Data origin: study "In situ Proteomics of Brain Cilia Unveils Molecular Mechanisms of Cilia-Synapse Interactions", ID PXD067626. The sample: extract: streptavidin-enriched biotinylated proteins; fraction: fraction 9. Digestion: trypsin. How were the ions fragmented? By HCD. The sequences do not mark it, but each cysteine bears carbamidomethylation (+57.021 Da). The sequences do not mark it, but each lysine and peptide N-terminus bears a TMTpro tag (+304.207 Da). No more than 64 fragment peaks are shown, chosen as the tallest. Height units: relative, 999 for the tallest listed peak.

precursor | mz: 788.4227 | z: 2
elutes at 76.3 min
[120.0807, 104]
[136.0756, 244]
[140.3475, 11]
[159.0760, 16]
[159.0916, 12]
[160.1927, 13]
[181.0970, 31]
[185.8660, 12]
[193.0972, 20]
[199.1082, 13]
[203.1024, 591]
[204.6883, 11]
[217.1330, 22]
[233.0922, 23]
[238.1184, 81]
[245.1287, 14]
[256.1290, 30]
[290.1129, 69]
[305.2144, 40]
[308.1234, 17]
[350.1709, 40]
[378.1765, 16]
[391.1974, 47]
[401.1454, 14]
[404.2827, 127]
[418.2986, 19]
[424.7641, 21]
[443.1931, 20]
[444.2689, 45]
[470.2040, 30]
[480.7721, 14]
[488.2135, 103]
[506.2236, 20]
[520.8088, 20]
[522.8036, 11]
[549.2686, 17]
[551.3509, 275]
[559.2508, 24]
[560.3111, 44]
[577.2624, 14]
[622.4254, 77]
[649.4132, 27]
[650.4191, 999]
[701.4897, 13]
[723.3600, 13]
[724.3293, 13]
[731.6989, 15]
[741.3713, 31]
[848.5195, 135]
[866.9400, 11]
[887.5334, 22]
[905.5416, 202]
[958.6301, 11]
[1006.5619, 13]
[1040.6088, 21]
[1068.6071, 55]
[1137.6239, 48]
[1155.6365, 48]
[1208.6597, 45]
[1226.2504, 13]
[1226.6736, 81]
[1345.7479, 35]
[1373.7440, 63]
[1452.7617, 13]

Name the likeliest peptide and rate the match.
VFVPTGYSAFPS
Chance of being right: 0.99
Other contenders: none close

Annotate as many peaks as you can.
b3 (650.4191); y2 (203.1024); b2 (551.3509); imm Y (136.0756); b6 (905.5416); b5 (848.5195); b1 (404.2827); imm F (120.0807); int PTG-H2O (238.1184); b9 (1226.6736); a3 (622.4254); int GYS-H2O (290.1129); b10 (1373.7440); b7 (1068.6071); b8 (1155.6365); b8-H2O (1137.6239); b9-H2O (1208.6597); cleaved tag (305.2144); y3 (350.1709); a10 (1345.7479); int PT-H2O (181.0970); int PTG (256.1290); int FP-CO (217.1330); b6-H2O (887.5334); a7 (1040.6088); int PTGYS (506.2236); int GYS (308.1234); int TG (159.0760); int PTGYSA (577.2624); int FP (245.1287); int PT (199.1082)

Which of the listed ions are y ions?
y2 and y3.